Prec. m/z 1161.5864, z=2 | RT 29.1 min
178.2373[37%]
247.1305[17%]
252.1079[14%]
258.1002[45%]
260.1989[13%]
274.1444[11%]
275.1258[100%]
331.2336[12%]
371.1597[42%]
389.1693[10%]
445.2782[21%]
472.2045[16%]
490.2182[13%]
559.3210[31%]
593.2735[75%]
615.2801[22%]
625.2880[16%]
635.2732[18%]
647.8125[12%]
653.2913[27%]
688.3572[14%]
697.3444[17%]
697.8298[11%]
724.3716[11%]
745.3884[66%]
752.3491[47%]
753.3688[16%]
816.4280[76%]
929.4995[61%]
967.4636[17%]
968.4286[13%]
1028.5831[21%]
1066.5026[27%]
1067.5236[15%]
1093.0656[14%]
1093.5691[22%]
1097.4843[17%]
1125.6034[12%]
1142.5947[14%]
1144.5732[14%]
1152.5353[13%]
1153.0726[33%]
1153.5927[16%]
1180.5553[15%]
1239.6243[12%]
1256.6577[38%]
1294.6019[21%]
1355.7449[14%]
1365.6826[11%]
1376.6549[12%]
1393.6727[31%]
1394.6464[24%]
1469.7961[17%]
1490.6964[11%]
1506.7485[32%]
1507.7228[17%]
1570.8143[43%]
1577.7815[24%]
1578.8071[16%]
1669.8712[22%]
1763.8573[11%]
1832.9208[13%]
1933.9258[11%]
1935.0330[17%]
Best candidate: HHNTYVTNVNNVLAGENGGALK
Confidence in the match: 0.99
Modifications: none
Elemental formula: C99H156N32O33
Monoisotopic mass: 2321.1513 Da
Share of listed intensity explained: 71%
Cleavages seen: 19 of 21
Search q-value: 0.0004
Precursor neutral mass: 2321.158 Da
Stretches of unproven order: L21-K22
Annotated peaks: a2 247.1305; int. HN 252.1079; y2 260.1989; b2 275.1258; y3 331.2336; b3-H2O 371.1597; b3 389.1693; y5 445.2782; b4-H2O 472.2045; b4 490.2182; y6 559.3210; a5 625.2880; b5-H2O 635.2732; b11(2+) 647.8125; b5 653.2913; y7 688.3572; b12(2+) 697.3444; y8 745.3884; b6 752.3491; y9 816.4280; y10 929.4995; y11 1028.5831; b9 1066.5026; y21(2+) 1093.0656; y21(2+)+i 1093.5691; y12-NH3 1125.6034; y12 1142.5947; precursor-NH3(2+) 1153.0726; b10 1180.5553; y13-NH3 1239.6243; y13 1256.6577; b11 1294.6019; y14 1355.7449; b12-NH3 1376.6549; b12 1393.6727; y15 1469.7961; b13 1506.7485; y16 1570.8143; b14 1577.7815; y17 1669.8712; b16 1763.8573; y18 1832.9208

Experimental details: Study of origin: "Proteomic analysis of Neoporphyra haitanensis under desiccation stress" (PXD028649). Source species: Pyropia haitanensis. The study asks how the intertidal red alga Neoporphyra haitanensis responds at the protein level to desiccation and rehydration cycling. Thalli were air-dried to set relative water contents and then rehydrated. These runs compare fully hydrated thalli with thalli dried to 5% relative water content, using label-free proteomics. Conditions of this sample: material: thalli; treatment: desiccation to 5% relative water content. Peptides were produced with trypsin as the protease. Mass spectrometer: Orbitrap Fusion Lumos. Fragmentation method: HCD.